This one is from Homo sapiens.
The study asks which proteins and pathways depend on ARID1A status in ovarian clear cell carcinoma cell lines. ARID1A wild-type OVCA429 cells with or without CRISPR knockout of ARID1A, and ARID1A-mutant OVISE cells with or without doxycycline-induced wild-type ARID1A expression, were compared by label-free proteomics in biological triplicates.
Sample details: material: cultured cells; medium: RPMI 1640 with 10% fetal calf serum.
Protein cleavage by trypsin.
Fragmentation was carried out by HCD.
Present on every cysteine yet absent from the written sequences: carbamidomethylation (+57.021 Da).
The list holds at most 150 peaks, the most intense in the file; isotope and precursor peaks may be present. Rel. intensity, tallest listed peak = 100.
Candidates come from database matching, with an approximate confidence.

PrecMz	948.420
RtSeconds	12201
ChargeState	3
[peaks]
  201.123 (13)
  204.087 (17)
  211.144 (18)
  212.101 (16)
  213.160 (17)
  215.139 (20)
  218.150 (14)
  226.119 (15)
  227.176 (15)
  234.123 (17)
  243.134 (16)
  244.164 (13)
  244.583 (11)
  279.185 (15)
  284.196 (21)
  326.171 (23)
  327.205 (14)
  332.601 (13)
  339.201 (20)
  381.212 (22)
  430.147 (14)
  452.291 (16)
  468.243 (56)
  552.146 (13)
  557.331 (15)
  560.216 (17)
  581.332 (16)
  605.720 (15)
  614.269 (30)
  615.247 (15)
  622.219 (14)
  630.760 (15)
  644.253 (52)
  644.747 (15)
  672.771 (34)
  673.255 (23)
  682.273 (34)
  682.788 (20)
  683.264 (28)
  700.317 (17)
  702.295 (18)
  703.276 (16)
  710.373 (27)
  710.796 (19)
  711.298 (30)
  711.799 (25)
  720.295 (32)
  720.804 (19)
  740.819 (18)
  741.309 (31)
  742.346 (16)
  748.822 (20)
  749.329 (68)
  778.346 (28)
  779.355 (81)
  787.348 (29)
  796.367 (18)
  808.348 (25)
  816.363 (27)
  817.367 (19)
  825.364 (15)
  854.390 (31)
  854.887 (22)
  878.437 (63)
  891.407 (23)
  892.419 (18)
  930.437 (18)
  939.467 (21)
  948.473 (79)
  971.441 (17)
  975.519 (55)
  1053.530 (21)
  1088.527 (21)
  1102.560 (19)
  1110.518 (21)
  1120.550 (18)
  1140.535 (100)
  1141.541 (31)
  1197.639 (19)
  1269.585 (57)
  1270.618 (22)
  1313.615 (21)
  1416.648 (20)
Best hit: FDENDVITCFANFESDEVELSYAK selected as M+1 (0.90)
PTMs: only the fixed ones
Elemental formula: C125H180N28O46S
Share of listed intensity explained: 20%
Source protein: Heterogeneous nuclear ribonucleoprotein U (HNRNPU, Q00839)
Position in protein: 400-423
Precursor neutral mass: 2842.238 Da (M+1 peak)
Stretches of unproven order: F1-V6, I7-N12, D16-V18, A23-K24
Marked peaks: [(201.123, "y2-NH3"), (218.150, "y2"), (381.212, "y3"), (468.243, "y4"), (581.332, "y5"), (700.317, "y12-NH3++"), (710.373, "y6"), (720.295, "b6"), (1053.530, "y9"), (1140.535, "y10"), (1141.541, "y10 isotope"), (1269.585, "y11"), (1416.648, "y12")]